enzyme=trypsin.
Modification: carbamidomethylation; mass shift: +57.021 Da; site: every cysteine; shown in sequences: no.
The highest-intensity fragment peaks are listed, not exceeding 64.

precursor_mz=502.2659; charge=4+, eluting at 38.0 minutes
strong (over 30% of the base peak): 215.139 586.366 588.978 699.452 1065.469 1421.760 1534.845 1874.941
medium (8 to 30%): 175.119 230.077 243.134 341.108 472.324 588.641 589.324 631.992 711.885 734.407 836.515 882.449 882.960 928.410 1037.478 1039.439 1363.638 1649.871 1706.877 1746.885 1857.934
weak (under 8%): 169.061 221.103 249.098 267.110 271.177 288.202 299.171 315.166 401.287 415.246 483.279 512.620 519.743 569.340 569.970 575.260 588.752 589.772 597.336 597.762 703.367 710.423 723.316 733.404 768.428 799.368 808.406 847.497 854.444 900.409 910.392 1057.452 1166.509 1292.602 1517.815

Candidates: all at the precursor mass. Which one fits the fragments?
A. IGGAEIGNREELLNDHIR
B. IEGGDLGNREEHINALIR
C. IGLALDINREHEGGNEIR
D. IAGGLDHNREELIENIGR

Option B.

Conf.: very strong, 99%
Matched peaks: {"y1": 175.119, "a2": 215.139, "int GGD": 230.077, "b2": 243.134, "int EH-H2O": 249.098, "int EH": 267.110, "y2-NH3": 271.177, "y2": 288.202, "int INA": 299.171, "y3": 401.287, "y4": 472.324, "y8++": 483.279, "y5-NH3": 569.340, "y5": 586.366, "y16+++": 588.641, "y6": 699.452, "y7": 836.515, "y12": 1421.760, "y13-NH3": 1517.815, "y13": 1534.845, "y14": 1649.871, "y15": 1706.877, "y16-NH3": 1746.885, "y17-H2O": 1874.941}